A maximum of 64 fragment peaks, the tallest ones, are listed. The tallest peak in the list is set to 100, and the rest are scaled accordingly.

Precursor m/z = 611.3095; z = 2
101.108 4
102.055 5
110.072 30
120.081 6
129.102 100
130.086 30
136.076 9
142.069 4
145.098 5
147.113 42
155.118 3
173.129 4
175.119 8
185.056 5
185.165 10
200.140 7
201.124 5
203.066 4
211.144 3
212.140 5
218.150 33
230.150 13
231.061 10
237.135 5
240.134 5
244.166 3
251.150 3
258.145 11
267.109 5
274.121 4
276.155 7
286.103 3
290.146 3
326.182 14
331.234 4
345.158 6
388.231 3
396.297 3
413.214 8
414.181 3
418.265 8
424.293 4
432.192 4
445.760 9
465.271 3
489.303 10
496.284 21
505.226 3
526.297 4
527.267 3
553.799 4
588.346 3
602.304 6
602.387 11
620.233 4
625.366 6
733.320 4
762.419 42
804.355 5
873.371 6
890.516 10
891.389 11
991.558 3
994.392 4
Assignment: DDTKC(cam)LASIAK
Confidence in the match: very strong
PTMs: carbamidomethylation on C5 | Elemental formula: C50H88N14O19S | Precursor mass error: -2.2 ppm | Share of listed intensity explained: 68% | Cleavages seen: 10 of 10 | Source protein: Serotransferrin (TF, Q29443) | Location: 659-669 | Neutral mass: 1220.604 Da
Fragment assignments:
| m/z | ion |
|---|---|
| 101.108 | imm K |
| 129.102 | y1-H2O+ |
| 130.086 | y1-NH3+ |
| 147.113 | y1+ |
| 200.140 | y2-H2O+ |
| 201.124 | y2-NH3+ |
| 203.066 | a2+ |
| 212.140 | int. TK-H2O |
| 218.150 | y2+ |
| 230.150 | int. TK |
| 231.061 | b2+ |
| 274.121 | int. C(cam)L |
| 331.234 | y3+ |
| 345.158 | int. C(cam)LA |
| 418.265 | y4+ |
| 432.192 | int. C(cam)LAS |
| 445.760 | y8++ |
| 489.303 | y5+ |
| 496.284 | y9++ |
| 553.799 | y10++ |
| 602.304 | precursor-H2O++ |
| 602.387 | y6+ |
| 620.233 | b5+ |
| 733.320 | b6+ |
| 762.419 | y7+ |
| 804.355 | b7+ |
| 873.371 | b8-H2O+ |
| 890.516 | y8+ |
| 891.389 | b8+ |
| 991.558 | y9+ |

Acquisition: The study's record names Homo sapiens and Mycobacterium tuberculosis H37Rv. Sample conditions: material: exhaled breath condensate; extract: total protein, trypsin digest. The protease used was trypsin. Instrument = Q Exactive HF-X.